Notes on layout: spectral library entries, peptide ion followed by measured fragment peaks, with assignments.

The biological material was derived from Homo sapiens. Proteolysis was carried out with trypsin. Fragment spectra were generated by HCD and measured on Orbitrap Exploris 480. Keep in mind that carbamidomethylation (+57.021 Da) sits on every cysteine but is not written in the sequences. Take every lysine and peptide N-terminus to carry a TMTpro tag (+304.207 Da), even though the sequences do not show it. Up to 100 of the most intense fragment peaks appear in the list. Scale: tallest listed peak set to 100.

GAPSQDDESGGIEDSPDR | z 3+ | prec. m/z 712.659
[110.071,3],
[112.050,9],
[112.087,6] <Imm-R-17>,
[114.055,9],
[116.071,3],
[136.062,13],
[143.118,5],
[152.057,16],
[157.097,7] <internal PS-28>,
[158.092,6] <y1-17>,
[167.081,5] <internal PS-18>,
[175.119,57] <y1>,
[185.055,4],
[185.092,9] <internal PS>,
[199.071,3],
[212.139,3],
[213.087,3] <internal PD>,
[226.082,3],
[227.066,3] <internal DE-18>,
[230.170,12],
[231.061,3] <internal DD>,
[243.097,3],
[244.093,3] <internal QD>,
[245.077,7] <internal DE>,
[255.145,4],
[265.666,3],
[273.120,3] <y2-17>,
[287.172,3],
[295.140,3] <internal PSQ-18>,
[300.177,4],
[305.214,5] <whole tag>,
[308.690,4],
[312.050,4],
[313.151,6] <internal PSQ>,
[314.098,4],
[342.093,4],
[362.236,13] <b1>,
[364.206,3],
[370.172,11] <y3-17>,
[370.231,6],
[370.734,8],
[387.199,13] <y3>,
[405.278,17] <a2>,
[407.257,4],
[428.177,5] <internal PSQD>,
[432.270,6],
[433.273,100] <b2>,
[451.320,4],
[457.203,3] <y4-17>,
[465.281,3],
[466.331,11],
[474.230,39] <y4>,
[482.308,19],
[526.178,3],
[530.325,4] <b3>,
[543.203,7] <internal PSQDD>,
[582.319,3],
[582.813,6],
[589.258,14] <y5>,
[589.362,4] <a4>,
[590.825,12],
[591.326,46],
[599.347,9] <b4-18>,
[617.357,17] <b4>,
[639.346,3],
[652.401,4],
[653.411,5],
[655.848,3],
[695.358,7],
[695.453,8],
[700.290,4] <y6-18>,
[703.368,10],
[718.299,21] <y6>,
[722.429,4],
[745.416,8] <b5>,
[831.382,3] <y7>,
[851.476,3],
[852.475,3],
[860.444,8] <b6>,
[888.404,10] <y8>,
[942.433,4],
[945.427,20] <y9>,
[975.468,5] <b7>,
[979.535,7],
[980.535,9],
[1007.533,3],
[1032.459,15] <y10>,
[1066.566,4],
[1067.568,10],
[1084.600,3],
[1161.502,4] <y11>,
[1163.618,3],
[1164.619,8],
[1171.100,3],
[1181.646,4],
[1221.627,7],
[1249.627,3],
[1268.693,4],
[1269.700,5],
[1270.712,6]
Posterior probability: 0.99

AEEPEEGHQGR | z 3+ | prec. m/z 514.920
[110.071,36] <Imm-H>,
[112.087,6] <Imm-R-17>,
[113.071,2],
[115.087,4],
[116.071,3],
[120.069,3],
[150.099,2],
[151.096,2],
[157.109,2] <y1-18>,
[158.092,6] <y1-17>,
[167.093,6] <internal GH-28>,
[173.092,2],
[175.119,19] <y1>,
[178.061,2],
[181.097,2],
[195.088,10] <internal GH>,
[199.108,18] <internal EP-28>,
[209.092,3] <internal EP-18>,
[215.114,3] <y2-17>,
[227.103,19] <internal EP>,
[230.170,9],
[231.614,5],
[232.140,18] <y2>,
[241.082,6] <internal EE-18>,
[249.099,2],
[249.133,13] <y4^2>,
[259.093,3] <internal EE>,
[260.125,4],
[266.125,5] <internal HQ>,
[277.643,8] <y5^2>,
[278.125,2],
[282.156,2],
[305.215,8] <whole tag>,
[306.120,5] <internal EGH-18>,
[321.209,10],
[323.146,7] <internal GHQ>,
[324.131,5] <internal EGH>,
[324.646,2],
[325.162,4],
[326.146,3],
[333.160,7] <y6-18^2>,
[338.135,2] <internal EEP-18>,
[341.157,2],
[342.164,2] <y6^2>,
[342.189,2] <y3-18>,
[343.173,9] <y3-17>,
[348.257,9] <a1>,
[356.146,4] <internal EEP>,
[360.199,30] <y3>,
[375.248,3],
[376.252,51] <b1>,
[388.676,2],
[397.681,4] <y7-18^2>,
[407.168,3],
[423.205,3],
[434.178,3],
[435.162,3],
[437.202,6],
[446.208,2] <y8-18^2>,
[452.189,4] <internal EGHQ>,
[455.212,9] <y8^2>,
[462.221,2],
[477.299,13] <a2>,
[480.232,3] <y4-17>,
[497.259,17] <y4>,
[504.290,5],
[505.294,84] <b2>,
[519.241,2],
[522.231,2],
[537.253,5] <y5-17>,
[550.226,3] <internal PEEGH>,
[554.280,53] <y5>,
[563.221,2],
[606.342,25] <a3>,
[616.326,6] <b3-18>,
[633.334,6],
[634.337,100] <b3>,
[665.312,13] <y6-18>,
[666.300,4] <y6-17>,
[678.284,3] <internal PEEGHQ>,
[683.322,48] <y6>,
[734.322,2],
[776.343,3],
[794.355,12] <y7-18>,
[812.365,29] <y7>,
[822.351,3],
[832.435,3] <a5>,
[842.422,2] <b5-18>,
[860.432,8] <b5>,
[872.473,4],
[873.398,4],
[873.477,7],
[891.405,2] <y8-18>,
[892.394,3] <y8-17>,
[909.418,31] <y8>,
[989.474,2] <b6>,
[1020.446,3] <y9-18>,
[1038.456,3] <y9>,
[1046.496,2] <b7>,
[1167.504,4] <y10>
Posterior probability: 0.99

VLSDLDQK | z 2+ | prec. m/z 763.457
[110.071,42],
[120.081,98],
[136.076,100],
[155.081,9],
[158.092,5],
[159.092,18],
[173.149,8],
[175.119,20],
[181.097,11],
[185.092,7],
[191.118,8],
[201.123,9],
[213.087,15],
[230.170,70],
[240.098,8],
[241.082,8],
[248.194,6],
[251.159,13],
[258.108,15],
[263.102,7],
[265.156,16],
[292.129,14],
[305.214,53] <whole tag>,
[323.225,11],
[327.130,5],
[334.139,5],
[338.691,7],
[369.261,5],
[376.251,7],
[376.288,19] <a1>,
[388.288,19],
[392.246,21],
[403.211,8],
[404.283,39] <b1>,
[433.292,6],
[450.318,5],
[451.320,63] <y1>,
[465.941,5],
[467.242,5],
[483.815,18],
[501.310,9],
[506.289,5],
[517.367,12] <b2>,
[519.310,5],
[527.301,5],
[527.634,14],
[529.305,31],
[534.321,6],
[537.350,9],
[538.352,65],
[539.856,7],
[540.357,22],
[562.353,6] <y2-17>,
[564.404,7],
[566.326,7],
[579.378,20] <y2>,
[597.870,37],
[604.399,6] <b3>,
[616.323,9],
[621.352,7],
[651.436,16],
[654.390,6],
[654.892,24],
[684.411,7],
[689.403,9],
[692.355,6],
[694.405,8] <y3>,
[697.909,7],
[698.408,21],
[700.395,12],
[706.920,5],
[719.425,20] <b4>,
[724.394,6],
[734.438,5],
[748.440,10],
[749.374,15],
[753.432,7],
[766.463,16],
[782.436,11],
[790.447,12],
[790.947,48],
[807.490,9] <y4>,
[812.467,11],
[817.461,5],
[817.951,6],
[825.965,7],
[826.466,39],
[832.398,6],
[913.530,8],
[938.489,9],
[947.540,13] <b6>,
[1009.551,7] <y6>,
[1103.549,6],
[1104.556,9],
[1122.630,5] <y7>,
[1123.639,6] <y7 13C>,
[1369.780,7],
[1370.788,15],
[1371.817,16],
[1372.795,6]
Posterior probability: 0.99

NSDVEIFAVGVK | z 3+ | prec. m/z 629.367
[110.071,3],
[112.087,6],
[113.071,2],
[115.087,4],
[116.071,4],
[120.081,51] <Imm-F>,
[136.076,8],
[143.118,5],
[155.081,30],
[157.097,1],
[157.108,3],
[158.092,10],
[171.113,3],
[175.119,100],
[176.116,6],
[183.113,2],
[187.071,2],
[191.118,3],
[197.128,1],
[217.082,2],
[219.113,4],
[229.118,3],
[230.113,1],
[230.170,8],
[233.165,2],
[240.170,5],
[253.093,3],
[255.145,2],
[261.160,2],
[268.165,16],
[273.119,7],
[283.140,2],
[290.146,3],
[302.155,2],
[305.214,4] <whole tag>,
[311.160,2],
[311.207,4],
[312.211,4],
[339.203,8],
[340.206,11],
[344.156,7],
[358.181,2],
[360.696,6],
[361.181,2],
[362.187,2],
[368.119,2],
[388.288,2],
[392.246,5],
[409.227,4],
[419.257,3] <b1>,
[420.241,3],
[425.217,7],
[447.231,5],
[451.320,30] <y1>,
[454.229,6],
[455.233,18],
[458.244,2],
[471.256,3],
[472.260,9],
[473.241,3],
[475.270,2],
[481.759,3],
[487.194,2],
[505.330,5],
[506.290,2] <b2>,
[515.265,3],
[531.288,2],
[532.291,4],
[533.326,3],
[550.388,11] <y2>,
[551.301,2],
[560.315,5],
[569.312,11],
[594.308,3],
[595.290,5],
[607.410,35] <y3>,
[611.333,20],
[612.317,30],
[620.356,8],
[621.317,31] <b3>,
[637.383,2],
[691.354,3],
[696.388,3],
[706.478,9] <y4>,
[720.383,21] <b4>,
[748.416,10],
[777.516,3] <y5>,
[821.431,5] <a5>,
[822.395,1],
[823.396,2],
[848.425,2],
[849.426,85] <b5>,
[868.474,2],
[934.514,2] <a6>,
[937.424,1],
[938.426,2],
[962.511,23] <b6>,
[1038.470,2],
[1039.474,3],
[1109.577,2] <b7>
Posterior probability: 0.99

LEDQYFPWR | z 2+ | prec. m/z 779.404
[110.071,44],
[112.087,13] <Imm-R-17>,
[115.087,7],
[116.071,7],
[117.070,5],
[120.081,76] <Imm-F>,
[124.112,13],
[125.071,6],
[136.076,54] <Imm-Y>,
[155.082,5],
[157.108,5] <y1-18>,
[158.092,18] <y1-17>,
[159.092,13] <Imm-W>,
[169.097,6],
[173.128,5],
[173.149,10],
[175.119,77] <y1>,
[183.149,7],
[187.108,6],
[199.108,5],
[201.123,6],
[213.087,5],
[215.139,5],
[228.154,16],
[230.170,59],
[244.092,10],
[248.194,6],
[256.145,14],
[270.145,6],
[284.140,22],
[298.140,7],
[301.166,8],
[303.199,5],
[305.214,44] <whole tag>,
[323.225,8],
[344.171,14] <y2-17>,
[348.256,5],
[355.125,5] <internal EDQ-18>,
[373.135,8] <internal EDQ>,
[376.251,7],
[388.288,18],
[390.303,13] <a1>,
[392.246,7],
[398.217,7],
[404.282,5],
[418.298,23] <b1>,
[420.242,6],
[434.256,11],
[441.224,53] <y3-17>,
[449.304,5],
[451.320,34],
[458.251,31] <y3>,
[461.304,6],
[468.279,9],
[505.294,5],
[505.331,5],
[547.340,9] <b2>,
[562.353,6],
[564.405,7],
[580.342,8],
[588.293,11] <y4-17>,
[595.374,5],
[605.320,13] <y4>,
[628.256,7],
[634.373,20] <a3>,
[662.368,22] <b3>,
[664.404,5],
[679.392,6],
[721.404,13],
[730.335,8],
[751.391,5],
[762.429,8] <a4>,
[768.381,8] <y5>,
[781.440,10],
[790.426,31] <b4>,
[795.918,10],
[798.478,6],
[838.422,6],
[878.432,6],
[879.412,12] <y6-17>,
[896.441,93] <y6>,
[925.496,9] <a5>,
[953.490,17] <b5>,
[964.512,7],
[1011.467,15] <y7>,
[1072.561,5] <a6>,
[1100.558,8] <b6>,
[1140.509,8] <y8>,
[1253.602,6],
[1310.621,5],
[1328.640,12],
[1382.659,7],
[1383.649,14],
[1384.654,17],
[1385.660,24],
[1400.676,55],
[1401.678,71],
[1402.684,100],
[1429.676,5],
[1430.685,8]
Posterior probability: 0.99